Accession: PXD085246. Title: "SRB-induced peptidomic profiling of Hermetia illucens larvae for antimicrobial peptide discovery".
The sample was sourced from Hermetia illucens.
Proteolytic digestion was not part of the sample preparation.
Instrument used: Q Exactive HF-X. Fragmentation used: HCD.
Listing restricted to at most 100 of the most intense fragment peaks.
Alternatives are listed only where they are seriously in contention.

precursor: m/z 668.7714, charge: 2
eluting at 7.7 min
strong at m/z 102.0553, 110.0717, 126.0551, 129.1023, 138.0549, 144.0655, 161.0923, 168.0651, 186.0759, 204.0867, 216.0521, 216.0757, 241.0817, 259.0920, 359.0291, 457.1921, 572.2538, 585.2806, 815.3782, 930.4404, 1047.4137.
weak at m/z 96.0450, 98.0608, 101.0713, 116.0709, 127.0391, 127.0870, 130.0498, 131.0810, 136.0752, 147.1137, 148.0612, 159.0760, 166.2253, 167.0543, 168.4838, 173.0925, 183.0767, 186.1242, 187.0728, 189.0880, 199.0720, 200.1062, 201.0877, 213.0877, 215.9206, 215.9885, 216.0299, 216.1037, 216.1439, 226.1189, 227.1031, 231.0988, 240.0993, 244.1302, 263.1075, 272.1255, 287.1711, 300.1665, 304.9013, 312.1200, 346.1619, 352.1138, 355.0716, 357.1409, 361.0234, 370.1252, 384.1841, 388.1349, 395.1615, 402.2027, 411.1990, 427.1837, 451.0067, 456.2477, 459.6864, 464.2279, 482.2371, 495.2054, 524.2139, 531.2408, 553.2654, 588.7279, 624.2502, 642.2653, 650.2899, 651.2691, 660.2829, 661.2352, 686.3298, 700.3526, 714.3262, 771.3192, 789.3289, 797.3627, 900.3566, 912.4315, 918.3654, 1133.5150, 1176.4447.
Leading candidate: TGKDEEEEEEAA
Match probability: 90%
Could also be: nothing close
Molecular formula: C52H81N13O28 | Calculated mass: 1335.5314 Da | Error: -2.4 ppm | Intensity explained: 18% | Bonds covered: 10 of 11 | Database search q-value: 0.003 | Precursor neutral mass: 1335.528 Da | Residues whose order the peaks leave open: T1-G2
Annotation: 102.0553 E immonium | 131.0810 a2 | 159.0760 b2 | 161.0923 y2 | 272.1255 y3-H2O | 287.1711 b3 | 384.1841 b4-H2O | 395.1615 b7^2+ | 402.2027 b4 | 459.6864 b8^2+ | 524.2139 b9^2+ | 531.2408 b5 | 588.7279 b10^2+ | 624.2502 b11^2+ | 642.2653 b6-H2O | 660.2829 b6 | 771.3192 b7-H2O | 789.3289 b7 | 900.3566 b8-H2O | 918.3654 b8 | 1047.4137 b9 | 1176.4447 b10